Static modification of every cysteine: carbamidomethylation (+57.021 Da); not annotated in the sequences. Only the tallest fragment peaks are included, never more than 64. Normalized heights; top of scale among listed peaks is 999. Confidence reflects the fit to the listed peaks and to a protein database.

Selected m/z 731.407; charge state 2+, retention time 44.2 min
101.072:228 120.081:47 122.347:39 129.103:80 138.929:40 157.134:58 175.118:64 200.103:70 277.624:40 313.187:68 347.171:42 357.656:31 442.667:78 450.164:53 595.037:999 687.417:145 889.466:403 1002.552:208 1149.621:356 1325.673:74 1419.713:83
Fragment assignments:
175.118 → y1
687.417 → y6
889.466 → y8
1002.552 → y9
1149.621 → y10
313.187 → b3
157.134 → a2
200.103 → internal AQ
347.171 → internal AQF
101.072 → imm Q
120.081 → imm F
Sequence: IAQFLSDKELAAR (0.90)
Chemical formula: C65H108N18O20 | Calculated monoisotopic mass: 1460.7987 Da | Explained intensity: 53% | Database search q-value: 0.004 | From protein: OmpA-like domain-containing protein (HMPREF9195_01566, A0AA87NPI7) | Precursor neutral mass: 1460.799 Da

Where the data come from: Sample conditions: material: cell pellet. The digest was prepared with trypsin. Spectra were acquired on Q Exactive.